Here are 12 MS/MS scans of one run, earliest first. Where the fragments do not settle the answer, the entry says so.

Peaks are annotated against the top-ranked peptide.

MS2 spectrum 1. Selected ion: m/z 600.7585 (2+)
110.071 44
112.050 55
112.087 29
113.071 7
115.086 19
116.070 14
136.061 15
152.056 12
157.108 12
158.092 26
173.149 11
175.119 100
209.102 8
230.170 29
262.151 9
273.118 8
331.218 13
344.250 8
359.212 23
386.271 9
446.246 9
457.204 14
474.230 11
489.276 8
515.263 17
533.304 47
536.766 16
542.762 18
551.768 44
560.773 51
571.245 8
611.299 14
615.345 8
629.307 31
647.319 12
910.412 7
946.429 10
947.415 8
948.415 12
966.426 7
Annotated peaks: 175.119: y1, 474.230: y4, 359.212: b1, 446.246: b2, 157.108: y1-18, 158.092: y1-17, 273.118: y2-17, 457.204: y4-17, 571.245: y5-17, 515.263: b3-98, 629.307: b4-98, 331.218: a1, 551.768: prec-98^2, 112.087: imm(R-17), 230.170: cleaved tag
Call: [TMT6plex]-ESS[Phospho]NPSDR [95%]
Theoretical neutral mass: 1199.5023 Da; Order not shown by the fragments: S3-N4, P5-D7

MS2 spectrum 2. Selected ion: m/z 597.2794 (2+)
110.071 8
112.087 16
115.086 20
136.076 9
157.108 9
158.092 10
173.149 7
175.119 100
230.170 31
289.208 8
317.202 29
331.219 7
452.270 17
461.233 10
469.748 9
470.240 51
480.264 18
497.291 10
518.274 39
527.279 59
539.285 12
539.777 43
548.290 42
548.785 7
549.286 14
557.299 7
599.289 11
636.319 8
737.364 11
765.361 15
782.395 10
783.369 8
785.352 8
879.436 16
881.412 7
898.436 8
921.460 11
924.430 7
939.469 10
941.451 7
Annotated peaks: 175.119: y1, 331.219: y2, 317.202: b1, 480.264: b2, 157.108: y1-18, 158.092: y1-17, 549.286: b3-98, 636.319: b4-98, 765.361: b5-98, 921.460: b6-98, 461.233: b6-98^2, 289.208: a1, 452.270: a2, 548.290: prec-98^2, 112.087: imm(R-17), 136.076: imm(Y), 230.170: cleaved tag
Call: [TMT6plex]-SYS[Phospho]SERR [60%] / [TMT6plex]-SYSS[Phospho]ERR [40%]
Localization is not certain.

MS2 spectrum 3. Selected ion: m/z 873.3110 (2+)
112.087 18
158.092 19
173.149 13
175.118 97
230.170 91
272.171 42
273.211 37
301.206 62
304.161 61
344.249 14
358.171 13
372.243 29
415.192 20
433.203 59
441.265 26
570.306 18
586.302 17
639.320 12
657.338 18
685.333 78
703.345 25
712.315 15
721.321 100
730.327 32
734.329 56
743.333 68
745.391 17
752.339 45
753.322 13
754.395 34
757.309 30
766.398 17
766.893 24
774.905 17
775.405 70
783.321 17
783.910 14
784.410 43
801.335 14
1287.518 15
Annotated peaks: 175.118: y1, 304.161: y2, 433.203: y3, 301.206: b1, 372.243: b2, 158.092: y1-17, 415.192: y3-18, 441.265: b3-98, 570.306: b4-98, 685.333: b5-98, 273.211: a1, 344.249: a2, 112.087: imm(R-17), 230.170: cleaved tag
Call: [TMT6plex]-AAS[Phospho]EDM[Oxidation]T[Phospho]SDEER [55%] / [TMT6plex]-AAS[Phospho]EDM[Oxidation]TS[Phospho]DEER [45%]
Localization is not certain.

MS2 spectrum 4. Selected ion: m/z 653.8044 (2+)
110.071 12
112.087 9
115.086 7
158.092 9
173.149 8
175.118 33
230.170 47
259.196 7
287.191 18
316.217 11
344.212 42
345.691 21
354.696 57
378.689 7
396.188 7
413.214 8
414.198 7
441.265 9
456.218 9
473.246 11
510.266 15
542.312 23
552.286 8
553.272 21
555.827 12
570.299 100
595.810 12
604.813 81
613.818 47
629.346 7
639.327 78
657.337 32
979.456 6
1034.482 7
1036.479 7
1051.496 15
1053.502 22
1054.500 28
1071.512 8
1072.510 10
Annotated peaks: 175.118: y1, 473.246: y4, 287.191: b1, 344.212: b2, 441.265: b3, 158.092: y1-17, 456.218: y4-17, 552.286: y5-18, 553.272: y5-17, 639.327: b5-98, 259.196: a1, 316.217: a2, 604.813: prec-98^2, 396.188: internal-PPSN, 112.087: imm(R-17), 230.170: cleaved tag
Call: [TMT6plex]-GGPES[Phospho]PPSNR [95%]
Theoretical neutral mass: 1305.5917 Da; Order not shown by the fragments: E4-P6, P7-N9

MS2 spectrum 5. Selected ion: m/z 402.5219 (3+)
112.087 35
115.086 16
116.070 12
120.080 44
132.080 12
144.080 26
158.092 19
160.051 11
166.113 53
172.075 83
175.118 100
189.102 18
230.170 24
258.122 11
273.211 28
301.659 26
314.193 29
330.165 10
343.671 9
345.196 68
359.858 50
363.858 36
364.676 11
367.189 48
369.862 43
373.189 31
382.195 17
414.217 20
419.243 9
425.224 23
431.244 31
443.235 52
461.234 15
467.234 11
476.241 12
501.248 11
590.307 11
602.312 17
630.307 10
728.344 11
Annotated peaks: 175.118: y1, 166.113: y2^2, 345.196: b1, 158.092: y1-17, 314.193: y2-17, 443.235: y3-17, 590.307: y4-17, 382.195: y6-98^2, 414.217: b2-98, 501.248: b3-98, 467.234: b6-98^2, 369.862: prec-98^3, 112.087: imm(R-17), 120.080: imm(F), 230.170: cleaved tag
Call: [TMT6plex]-DS[Phospho]SFERR [75%] / [TMT6plex]-DSS[Phospho]FERR [25%]
Localization is not certain.

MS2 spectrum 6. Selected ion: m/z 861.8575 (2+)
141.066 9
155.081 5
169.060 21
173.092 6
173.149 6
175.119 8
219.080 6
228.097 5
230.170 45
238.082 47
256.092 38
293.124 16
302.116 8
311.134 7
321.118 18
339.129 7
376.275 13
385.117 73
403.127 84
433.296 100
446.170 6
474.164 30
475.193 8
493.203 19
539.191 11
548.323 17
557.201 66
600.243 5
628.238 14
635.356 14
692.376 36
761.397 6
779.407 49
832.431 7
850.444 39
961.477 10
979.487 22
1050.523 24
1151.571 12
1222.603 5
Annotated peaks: 376.275: y1, 433.296: y2, 548.323: y3, 635.356: y4, 692.376: y5, 779.407: y6, 850.444: y7, 979.487: y8, 1050.523: y9, 1151.571: y10, 1222.603: y11, 761.397: y6-18, 832.431: y7-18, 961.477: y8-18, 169.060: b2-18, 256.092: b3-98, 403.127: b4-98, 474.164: b5-98, 155.081: internal-AT-18, 173.092: internal-AT, 219.080: internal-M[Oxidation]A, 230.170: cleaved tag
Call: [Acetyl]-SGS[Phospho]M[Oxidation]ATAEASGSDGK[TMT6plex] [55%] / [Acetyl]-S[Phospho]GSM[Oxidation]ATAEASGSDGK[TMT6plex] [45%]
Localization is not certain.

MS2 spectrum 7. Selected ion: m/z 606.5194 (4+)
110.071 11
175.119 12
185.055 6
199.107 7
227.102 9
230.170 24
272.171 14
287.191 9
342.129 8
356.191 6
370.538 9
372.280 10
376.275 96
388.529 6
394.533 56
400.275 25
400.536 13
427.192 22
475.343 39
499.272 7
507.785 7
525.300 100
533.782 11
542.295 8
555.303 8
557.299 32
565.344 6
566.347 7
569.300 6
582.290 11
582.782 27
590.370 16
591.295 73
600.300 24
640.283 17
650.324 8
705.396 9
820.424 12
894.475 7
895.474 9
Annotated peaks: 376.275: y1, 475.343: y2, 590.370: y3, 705.396: y4, 820.424: y5, 499.272: b6-98^2, 640.283: b8-98^2, 342.129: internal-DPE, 230.170: cleaved tag
Call: [TMT6plex]-RES[Phospho]RQES[Phospho]DPEDDDVK[TMT6plex] [99%]
Theoretical neutral mass: 2422.0456 Da; Order not shown by the fragments: R1-E10

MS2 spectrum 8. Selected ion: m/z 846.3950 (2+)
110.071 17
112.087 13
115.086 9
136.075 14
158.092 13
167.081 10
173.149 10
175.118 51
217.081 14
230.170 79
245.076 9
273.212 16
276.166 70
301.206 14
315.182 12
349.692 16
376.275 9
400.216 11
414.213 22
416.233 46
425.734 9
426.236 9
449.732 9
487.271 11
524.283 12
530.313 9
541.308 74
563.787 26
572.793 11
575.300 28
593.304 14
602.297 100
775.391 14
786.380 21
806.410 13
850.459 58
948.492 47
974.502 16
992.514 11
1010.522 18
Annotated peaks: 175.118: y1, 541.308: y5, 301.206: b1, 416.233: b2, 487.271: b3, 602.297: b4, 786.380: b6, 158.092: y1-17, 524.283: y5-17, 992.514: y10-98, 273.212: a1, 112.087: imm(R-17), 230.170: cleaved tag
Call: [TMT6plex]-ADADPSPTS[Phospho]PPTAR [80%] / [TMT6plex]-ADADPSPT[Phospho]SPPTAR [10%]
Localization is not certain.

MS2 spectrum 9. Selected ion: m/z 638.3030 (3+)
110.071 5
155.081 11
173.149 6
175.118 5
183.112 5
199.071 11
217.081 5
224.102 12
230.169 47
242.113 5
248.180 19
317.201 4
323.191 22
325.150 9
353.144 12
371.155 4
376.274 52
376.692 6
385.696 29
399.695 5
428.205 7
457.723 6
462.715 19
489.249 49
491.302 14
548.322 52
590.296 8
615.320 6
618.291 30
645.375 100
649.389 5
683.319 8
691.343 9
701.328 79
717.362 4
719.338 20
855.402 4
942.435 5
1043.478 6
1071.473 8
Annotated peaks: 376.274: y1, 491.302: y2, 548.322: y3, 645.375: y4, 323.191: y4^2, 317.201: b1, 489.249: b3, 618.291: b4, 701.328: b5-98, 855.402: b7-98, 942.435: b8-98, 1071.473: b9-98, 590.296: a4, 155.081: internal-PG, 199.071: internal-SE-18, 217.081: internal-SE, 224.102: internal-PGS-18, 242.113: internal-PGS, 371.155: internal-PGSE, 230.169: cleaved tag
Call: [TMT6plex]-SGDET[Phospho]PGSEVPGDK[TMT6plex] [80%] / [TMT6plex]-SGDETPGS[Phospho]EVPGDK[TMT6plex] [15%]
Localization is not certain.

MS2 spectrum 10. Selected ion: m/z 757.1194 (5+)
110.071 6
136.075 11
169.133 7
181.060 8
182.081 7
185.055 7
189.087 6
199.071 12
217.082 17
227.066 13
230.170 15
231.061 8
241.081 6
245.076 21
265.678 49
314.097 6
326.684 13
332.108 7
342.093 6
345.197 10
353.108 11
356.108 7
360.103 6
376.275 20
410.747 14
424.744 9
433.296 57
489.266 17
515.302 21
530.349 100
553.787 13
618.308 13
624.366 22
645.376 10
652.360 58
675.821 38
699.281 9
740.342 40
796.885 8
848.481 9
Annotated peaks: 376.275: y1, 433.296: y2, 530.349: y3, 265.678: y3^2, 645.376: y4, 345.197: b1, 515.302: b3, 652.360: b4, 326.684: b4^2, 848.481: b6, 424.744: b6^2, 489.266: b7^2, 553.787: b8^2, 618.308: b9^2, 675.821: b10^2, 740.342: b11^2, 796.885: b12^2, 624.366: a4, 189.087: internal-ES-28, 199.071: internal-ES-18, 217.082: internal-ES, 227.066: internal-ED-18, 231.061: internal-DD, 245.076: internal-ED, 342.093: internal-DED-18, 360.103: internal-DED, 699.281: internal-PVEEED, 110.071: imm(H), 230.170: cleaved tag
Call: [TMT6plex]-DLGHPVEEEDELESGDQEDEDDES[Phospho]EDPGK[TMT6plex] [55%] / [TMT6plex]-DLGHPVEEEDELES[Phospho]GDQEDEDDESEDPGK[TMT6plex] [45%]
Localization is not certain.

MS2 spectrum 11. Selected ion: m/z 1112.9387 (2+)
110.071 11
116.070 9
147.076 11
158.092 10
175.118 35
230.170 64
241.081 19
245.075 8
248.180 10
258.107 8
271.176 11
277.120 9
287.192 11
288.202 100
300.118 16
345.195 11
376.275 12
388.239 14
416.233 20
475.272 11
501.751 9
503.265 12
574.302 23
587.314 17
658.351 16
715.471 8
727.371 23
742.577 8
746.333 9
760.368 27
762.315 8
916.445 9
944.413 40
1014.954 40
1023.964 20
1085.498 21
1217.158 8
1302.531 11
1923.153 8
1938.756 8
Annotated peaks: 175.118: y1, 288.202: y2, 587.314: y5, 658.351: y6, 287.192: b1, 416.233: b2, 503.265: b3, 574.302: b4, 760.368: b6, 158.092: y1-17, 271.176: y2-17, 727.371: y7-98, 1085.498: y10-98, 944.413: b8-98, 1302.531: b11-98, 388.239: a2, 475.272: a3, 258.107: internal-AAD, 300.118: internal-PSD, 230.170: cleaved tag
Call: [TMT6plex]-GESAADS[Phospho]DGWDS[Phospho]APSDLR [99%]
Theoretical neutral mass: 2223.8562 Da; Order not shown by the fragments: A5-D6, S7-S12, P14-D16

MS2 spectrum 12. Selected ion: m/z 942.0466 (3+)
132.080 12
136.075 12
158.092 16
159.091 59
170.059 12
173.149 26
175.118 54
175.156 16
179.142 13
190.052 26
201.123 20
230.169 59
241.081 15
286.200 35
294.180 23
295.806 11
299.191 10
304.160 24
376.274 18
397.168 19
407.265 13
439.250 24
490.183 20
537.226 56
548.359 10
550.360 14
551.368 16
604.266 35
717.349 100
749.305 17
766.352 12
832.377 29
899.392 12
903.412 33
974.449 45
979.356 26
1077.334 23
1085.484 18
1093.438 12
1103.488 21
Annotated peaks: 175.118: y1, 304.160: y2, 604.266: y5, 717.349: y6, 832.377: y7, 903.412: y8, 974.449: y9, 1103.488: y10, 397.168: b1, 1077.334: b7, 158.092: y1-17, 1085.484: y10-18, 537.226: b3-98, 749.305: b5-98, 979.356: b7-98, 159.091: imm(W), 230.169: cleaved tag
Call: [TMT6plex]-S[Phospho]AS[Phospho]PDDDLGSSNWEAADLGNEER [99%]
Theoretical neutral mass: 2823.1113 Da; Order not shown by the fragments: A2-D7, L8-W13, G19-E21

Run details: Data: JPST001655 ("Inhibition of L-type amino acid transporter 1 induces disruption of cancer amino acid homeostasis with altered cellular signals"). The analysed material came from Homo sapiens. Phosphoproteomics of three human biliary tract cancer cell lines treated briefly with the LAT1 inhibitor JPH203 versus untreated controls. Cells were treated for 15 or 30 minutes to find immediate phosphorylation signaling changes. Sample conditions: material: biliary tract cancer cells; strain: KKU-100; time: 15 min; extract: Fe(III)-IMAC phosphopeptide enrichment. Proteolytic enzyme: trypsin. The experiment used Q Exactive as its mass spectrometer.